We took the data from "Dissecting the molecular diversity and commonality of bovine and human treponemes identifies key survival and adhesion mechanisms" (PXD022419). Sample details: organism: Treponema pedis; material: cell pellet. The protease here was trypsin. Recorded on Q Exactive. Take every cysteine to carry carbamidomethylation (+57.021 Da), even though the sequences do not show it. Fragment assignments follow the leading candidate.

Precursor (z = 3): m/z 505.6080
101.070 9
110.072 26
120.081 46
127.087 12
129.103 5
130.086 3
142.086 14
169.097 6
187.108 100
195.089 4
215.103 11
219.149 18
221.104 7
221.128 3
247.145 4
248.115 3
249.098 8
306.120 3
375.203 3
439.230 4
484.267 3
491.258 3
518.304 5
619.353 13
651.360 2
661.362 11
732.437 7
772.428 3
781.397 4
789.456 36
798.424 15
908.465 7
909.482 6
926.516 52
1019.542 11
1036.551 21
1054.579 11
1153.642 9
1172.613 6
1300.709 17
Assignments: y4 = 518.30, y5 +T = 619.35, y6 +L = 732.44, y7 +G = 789.46, y8 +H = 926.52, y9 +Q = 1054.58, y10 +V = 1153.64, y11 +F = 1300.71, b2 +DV = 215.10, y1-18 = 129.10, y1-17 = 130.09, y7-17 = 772.43, y8-17 = 909.48, a2 = 187.11, internal-HG = 195.09, internal-VF-28 = 219.15, internal-VF = 247.15, internal-FVQ = 375.20, imm Q = 101.07, imm H = 110.07, imm F = 120.08
Rank 1: DVFVQHGLTTNRK
ID confidence: high
Elemental formula: C66H107N21O20; Mass error: +1.3 ppm; Backbone bonds with an ion: 8 of 12; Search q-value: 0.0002; Protein: Serine/threonine protein kinase (HMPREF9195_01334, A0AA87NMB4); Residues the ladder does not order: D1-V2, T10-K13